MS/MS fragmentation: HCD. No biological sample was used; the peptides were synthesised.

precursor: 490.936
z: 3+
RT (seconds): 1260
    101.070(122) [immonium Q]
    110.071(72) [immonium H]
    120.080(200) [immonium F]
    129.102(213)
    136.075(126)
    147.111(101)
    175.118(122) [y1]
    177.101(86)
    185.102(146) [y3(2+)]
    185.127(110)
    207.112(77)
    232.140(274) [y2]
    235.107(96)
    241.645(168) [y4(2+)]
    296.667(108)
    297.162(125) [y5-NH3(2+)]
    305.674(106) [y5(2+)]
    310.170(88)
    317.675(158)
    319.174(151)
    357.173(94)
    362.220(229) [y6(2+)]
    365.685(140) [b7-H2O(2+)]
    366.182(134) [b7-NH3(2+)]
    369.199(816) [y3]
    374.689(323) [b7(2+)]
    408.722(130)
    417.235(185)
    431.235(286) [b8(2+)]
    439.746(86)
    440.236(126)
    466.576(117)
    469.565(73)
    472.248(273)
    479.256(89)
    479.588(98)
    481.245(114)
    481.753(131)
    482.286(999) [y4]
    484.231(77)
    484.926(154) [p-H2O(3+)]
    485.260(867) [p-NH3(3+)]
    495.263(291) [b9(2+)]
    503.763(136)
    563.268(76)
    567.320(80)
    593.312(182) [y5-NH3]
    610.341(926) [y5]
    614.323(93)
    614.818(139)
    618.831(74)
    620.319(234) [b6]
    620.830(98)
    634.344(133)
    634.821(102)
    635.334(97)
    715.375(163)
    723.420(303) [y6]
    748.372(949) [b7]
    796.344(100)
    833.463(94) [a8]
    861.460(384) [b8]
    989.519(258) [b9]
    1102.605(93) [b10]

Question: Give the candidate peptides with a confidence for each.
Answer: AFRSASQLQIHGR
Conf.: secure, 99%
Lower-ranked matches: -

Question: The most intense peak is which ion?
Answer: What appears at m/z 482.286 is y4, namely the last 4 residues (IHGR), charge 1+.